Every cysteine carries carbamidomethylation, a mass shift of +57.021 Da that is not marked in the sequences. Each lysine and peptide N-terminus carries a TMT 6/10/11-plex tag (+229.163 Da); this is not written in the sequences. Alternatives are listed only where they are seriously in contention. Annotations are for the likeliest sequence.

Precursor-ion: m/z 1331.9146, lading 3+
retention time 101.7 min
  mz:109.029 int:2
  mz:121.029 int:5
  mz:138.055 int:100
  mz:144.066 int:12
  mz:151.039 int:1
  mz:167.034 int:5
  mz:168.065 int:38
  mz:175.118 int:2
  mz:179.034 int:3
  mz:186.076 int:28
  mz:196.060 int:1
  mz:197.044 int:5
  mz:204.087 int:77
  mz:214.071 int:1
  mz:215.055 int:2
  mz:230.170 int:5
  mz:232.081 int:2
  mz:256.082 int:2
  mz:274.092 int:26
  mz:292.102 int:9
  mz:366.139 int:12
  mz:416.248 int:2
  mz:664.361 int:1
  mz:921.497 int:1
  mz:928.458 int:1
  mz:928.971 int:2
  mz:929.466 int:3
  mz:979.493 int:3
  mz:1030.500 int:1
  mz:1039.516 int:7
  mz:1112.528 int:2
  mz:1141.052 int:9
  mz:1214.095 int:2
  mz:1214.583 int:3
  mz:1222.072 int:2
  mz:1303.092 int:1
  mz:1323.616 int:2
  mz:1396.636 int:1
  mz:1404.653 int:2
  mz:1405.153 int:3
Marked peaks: 175.12 -> y1 +R, 416.25 -> b1 +W, 664.36 -> b3 +FT, 921.50 -> b6 +SGL, 138.06 -> HexNAc fragment, 144.07 -> HexNAc fragment, 168.07 -> HexNAc-2H2O, 186.08 -> HexNAc-H2O, 204.09 -> HexNAc, 366.14 -> HexHexNAc, 1039.52 -> Y1++, 1112.53 -> Y1+Fuc++, 1141.05 -> Y2++, 1214.10 -> Y2+Fuc++, 1222.07 -> Y3++, 1303.09 -> Y4++, 230.17 -> intact tag
Sequence: WFTSGLASNSSWFR with an N-glycan of about 2118 Da, composition not settled, taking the precursor as the M+1 isotope peak
P(correct): 90%
Precursor neutral mass: 3992.722 Da

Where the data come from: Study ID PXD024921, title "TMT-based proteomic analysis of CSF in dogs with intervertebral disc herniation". Taxon: Canis lupus familiaris. Proteolysis was carried out with trypsin. Data were collected on Q Exactive Plus.